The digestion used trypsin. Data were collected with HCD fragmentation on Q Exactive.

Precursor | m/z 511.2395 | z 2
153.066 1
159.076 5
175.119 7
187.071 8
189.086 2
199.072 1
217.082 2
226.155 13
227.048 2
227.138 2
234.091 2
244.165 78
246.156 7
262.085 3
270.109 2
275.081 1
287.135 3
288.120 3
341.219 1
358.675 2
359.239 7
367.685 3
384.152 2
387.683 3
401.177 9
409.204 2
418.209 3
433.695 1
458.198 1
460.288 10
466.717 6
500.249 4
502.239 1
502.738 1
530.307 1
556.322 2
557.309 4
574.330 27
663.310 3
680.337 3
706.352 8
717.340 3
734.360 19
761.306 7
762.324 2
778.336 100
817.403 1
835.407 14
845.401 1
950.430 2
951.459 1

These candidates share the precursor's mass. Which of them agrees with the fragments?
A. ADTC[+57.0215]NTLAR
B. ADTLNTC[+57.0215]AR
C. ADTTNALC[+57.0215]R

Chosen: A (ADTC[+57.0215]NTLAR). How many b and y ions does each candidate match? 12 for A, 9 for B and 8 for C.

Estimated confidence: confident
Assignments:
574.330	y5
734.360	y6
835.407	y7
460.288	y4
187.071	b2
175.119	y1
359.239	y3
246.156	y2
466.717	y8-H2O²⁺
159.076	a2
557.309	y5-NH3
288.120	b3
418.209	y7²⁺
367.685	y6²⁺
717.340	y6-NH3
950.430	y8
556.322	y5-H2O
409.204	y7-H2O²⁺
358.675	y6-H2O²⁺
270.109	b3-H2O
502.738	parent-H2O²⁺ iso1
502.239	parent-H2O²⁺
817.403	y7-H2O